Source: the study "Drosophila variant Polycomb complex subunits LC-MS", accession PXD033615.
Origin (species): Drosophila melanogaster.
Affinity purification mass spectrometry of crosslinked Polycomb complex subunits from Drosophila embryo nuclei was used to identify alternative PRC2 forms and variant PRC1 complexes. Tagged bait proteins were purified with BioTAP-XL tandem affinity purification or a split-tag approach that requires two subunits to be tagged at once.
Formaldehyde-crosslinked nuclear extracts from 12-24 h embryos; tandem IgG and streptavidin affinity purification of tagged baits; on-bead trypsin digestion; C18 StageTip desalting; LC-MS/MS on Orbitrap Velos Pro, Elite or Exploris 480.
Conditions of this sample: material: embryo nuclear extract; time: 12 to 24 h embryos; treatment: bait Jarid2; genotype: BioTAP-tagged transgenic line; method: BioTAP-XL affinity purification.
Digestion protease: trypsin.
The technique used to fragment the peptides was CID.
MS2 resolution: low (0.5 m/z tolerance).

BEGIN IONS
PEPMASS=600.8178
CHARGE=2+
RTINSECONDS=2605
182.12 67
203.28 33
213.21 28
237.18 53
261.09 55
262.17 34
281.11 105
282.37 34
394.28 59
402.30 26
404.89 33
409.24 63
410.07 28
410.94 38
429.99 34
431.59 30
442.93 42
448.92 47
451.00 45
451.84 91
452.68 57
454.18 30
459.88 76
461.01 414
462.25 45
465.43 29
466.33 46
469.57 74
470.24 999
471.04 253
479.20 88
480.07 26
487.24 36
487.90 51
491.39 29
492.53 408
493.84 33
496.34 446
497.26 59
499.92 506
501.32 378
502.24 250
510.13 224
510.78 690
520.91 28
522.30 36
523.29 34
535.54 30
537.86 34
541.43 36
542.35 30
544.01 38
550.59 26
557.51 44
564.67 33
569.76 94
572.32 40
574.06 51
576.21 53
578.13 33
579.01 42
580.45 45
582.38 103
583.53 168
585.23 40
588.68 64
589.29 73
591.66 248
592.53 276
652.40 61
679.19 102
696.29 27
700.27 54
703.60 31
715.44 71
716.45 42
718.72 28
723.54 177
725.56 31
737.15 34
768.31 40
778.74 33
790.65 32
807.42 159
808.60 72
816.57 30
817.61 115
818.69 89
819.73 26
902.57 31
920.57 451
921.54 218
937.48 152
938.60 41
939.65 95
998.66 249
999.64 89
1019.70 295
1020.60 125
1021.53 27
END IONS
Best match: TTPEHIQIVY (99%)
Elemental formula: C55H85N13O17
Theoretical neutral mass: 1199.6186 Da
Precursor mass error: +2.0 ppm
Bonds covered: 5 of 9
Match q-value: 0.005
Source protein: Polycomb protein Su(z)12 (Su(z)12, Q9NJG9)
Position in protein: 384-393
Taxon: Drosophila melanogaster
Observed mass: 1199.621 Da
Termini: one end was not made by the enzyme
Peak annotations: [(182.12, "y1"), (203.28, "b2"), (281.11, "y2"), (394.28, "y3"), (461.01, "b8^2"), (499.92, "y8^2"), (522.30, "y4"), (591.66, "p-H2O^2"), (679.19, "b6"), (807.42, "b7"), (808.60, "b7 M+1"), (902.57, "b8-H2O"), (920.57, "b8"), (921.54, "b8 M+1"), (998.66, "y8"), (999.64, "y8 M+1"), (1019.70, "b9"), (1020.60, "b9 M+1")]